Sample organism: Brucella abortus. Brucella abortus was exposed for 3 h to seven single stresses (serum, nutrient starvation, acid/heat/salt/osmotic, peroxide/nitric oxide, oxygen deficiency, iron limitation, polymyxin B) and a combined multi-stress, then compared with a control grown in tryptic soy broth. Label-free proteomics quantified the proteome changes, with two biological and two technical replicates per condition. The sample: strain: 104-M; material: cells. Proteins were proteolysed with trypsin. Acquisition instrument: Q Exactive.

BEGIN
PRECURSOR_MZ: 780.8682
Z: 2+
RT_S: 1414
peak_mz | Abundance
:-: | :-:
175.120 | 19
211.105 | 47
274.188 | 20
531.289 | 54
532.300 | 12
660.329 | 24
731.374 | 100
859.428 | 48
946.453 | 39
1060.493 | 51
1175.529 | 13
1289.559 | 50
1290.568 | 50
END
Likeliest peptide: ASLGGDNSQAEGAEVR
How sure: 99%
Modified residues: none
Formula: C61H101N21O27
Monoisotopic mass: 1559.7176 Da
Matched intensity: 89%
Bonds covered: 10 of 15
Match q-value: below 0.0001
Source protein: Ribosomal RNA small subunit methyltransferase H (rsmH, Q57C70)
Residues whose order the peaks leave open: A1-L3, G12-E14
Annotated peaks: 175.120 = y1 | 274.188 = y2 | 531.289 = y5 | 660.329 = y6 | 731.374 = y7 | 859.428 = y8 | 946.453 = y9 | 1060.493 = y10 | 1175.529 = y11 | 1289.559 = y13 | 1290.568 = y13 13C